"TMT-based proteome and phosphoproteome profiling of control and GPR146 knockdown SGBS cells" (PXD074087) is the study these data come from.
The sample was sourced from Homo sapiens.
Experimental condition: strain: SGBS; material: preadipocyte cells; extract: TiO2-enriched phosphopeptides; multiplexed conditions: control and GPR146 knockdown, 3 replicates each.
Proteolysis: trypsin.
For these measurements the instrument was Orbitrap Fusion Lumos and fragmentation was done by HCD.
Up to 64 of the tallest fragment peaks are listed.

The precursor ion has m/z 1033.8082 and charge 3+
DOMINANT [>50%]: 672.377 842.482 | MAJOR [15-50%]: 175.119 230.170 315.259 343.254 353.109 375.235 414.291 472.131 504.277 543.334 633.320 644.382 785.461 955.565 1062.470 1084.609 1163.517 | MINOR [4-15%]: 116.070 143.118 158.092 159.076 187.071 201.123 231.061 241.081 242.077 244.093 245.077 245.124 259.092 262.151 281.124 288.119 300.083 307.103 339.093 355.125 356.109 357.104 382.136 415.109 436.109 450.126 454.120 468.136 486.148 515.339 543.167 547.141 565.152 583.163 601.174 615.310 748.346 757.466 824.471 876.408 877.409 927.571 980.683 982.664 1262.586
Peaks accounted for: 175.12 = y1 +R, 262.15 = y2 +S, 375.24 = y3 +L, 504.28 = y4 +E, 633.32 = y5 +E, 748.35 = y6 +D, 876.41 = y7 +Q, 1062.47 = y9 +GE, 1163.52 = y10 +T, 1262.59 = y11 +V, 343.25 = b1 +[+229.1629]-I, 414.29 = b2 +A, 543.33 = b3 +E, 672.38 = b4 +E, 785.46 = b5 +I, 842.48 = b6 +G, 955.57 = b7 +I, 1084.61 = b8 +E, 158.09 = y1-NH3, 245.12 = y2-NH3, 615.31 = y5-H2O, 824.47 = b6-H2O, 315.26 = a1, 515.34 = a3, 644.38 = a4, 757.47 = a5, 927.57 = a7, 159.08 = int(TG), 187.07 = int(EG), 201.12 = int(VT), 231.06 = int(DD), 241.08 = int(EE-H2O), 244.09 = int(QD), 245.08 = int(DE), 259.09 = int(EE), 288.12 = int(TGE), 230.17 = intact tag, 877.41 = y7 13C
Best match: [+229.1629]-IAEEIGIEGS[+79.9663]DDDALVTGEQDEELSR
Certainty: almost certain
Could also be: n/a
Elemental formula: C122[13C]4H205N31[15N]O56P; Calculated mass: 3098.4019 Da; Bonds covered: 18 of 25; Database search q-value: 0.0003; Protein: PAX3- and PAX7-binding protein 1 (PAXBP1, Q9Y5B6); Location: 286-311; Protein's organism: Homo sapiens; Precursor neutral mass: 3098.403 Da; Order not shown by the fragments: G9-L15, G18-E19